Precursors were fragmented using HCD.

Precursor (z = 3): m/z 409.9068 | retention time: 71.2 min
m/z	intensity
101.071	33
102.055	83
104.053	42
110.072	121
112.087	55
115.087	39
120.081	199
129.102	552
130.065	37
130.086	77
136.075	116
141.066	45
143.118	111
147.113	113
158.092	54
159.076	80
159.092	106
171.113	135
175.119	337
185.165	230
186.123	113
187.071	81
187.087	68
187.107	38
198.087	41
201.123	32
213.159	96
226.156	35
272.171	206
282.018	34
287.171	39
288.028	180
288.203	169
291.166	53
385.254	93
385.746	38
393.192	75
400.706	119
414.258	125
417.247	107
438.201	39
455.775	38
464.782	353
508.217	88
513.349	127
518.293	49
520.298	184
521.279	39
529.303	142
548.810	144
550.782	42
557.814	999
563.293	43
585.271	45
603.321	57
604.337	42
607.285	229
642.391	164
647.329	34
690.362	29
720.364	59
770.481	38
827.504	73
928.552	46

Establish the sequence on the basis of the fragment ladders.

Since the precursor at m/z 409.9068 has charge 3+, its neutral mass is 1226.699 Da.

The y series is read from the C-terminus and starts from water plus a proton (19.018):
y1 175.119: +156.101 = R
y2 272.171: +97.052 = P
y3 385.254: +113.083 = L/I
y4 513.349: +128.095 = K
y5 642.391: +129.042 = E
y6 770.481: +128.090 = K
y7 827.504: +57.023 = G
y8 928.552: +101.048 = T
Going from the last y ion to the whole peptide (MH+): 299.15 = a gap that could be L/I + W

From these steps alone: <gap 299.15>TGKEKLPR. Mass does not tell L from I, so L stands for either.

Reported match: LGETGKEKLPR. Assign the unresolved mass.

The gap of 299.15 is LGE, calculated 299.148.
Whole peptide: calculated 1226.698 Da, measured 1226.699.

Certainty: very strong
Assigned peaks:
- 175.119: y1+ +R
- 272.171: y2+ +P
- 385.254: y3+ +L
- 513.349: y4+ +K
- 642.391: y5+ +E
- 770.481: y6+ +K
- 385.746: y6++
- 827.504: y7+ +G
- 414.258: y7++
- 928.552: y8+ +T
- 464.782: y8++
- 529.303: y9++ +E
- 557.814: y10++ +G
- 171.113: b2+ +LG
- 158.092: y1-NH3+
- 455.775: y8-H2O++
- 520.298: y9-H2O++
- 548.810: y10-H2O++
- 518.293: b10-H2O++
- 143.118: a2+
- 141.066: int(TG-H2O)
- 159.076: int(TG)
- 186.123: int(GK)
- 187.071: int(GE)
- 287.171: int(TGK)
- 102.055: E immonium
- 112.087: R-NH3 immonium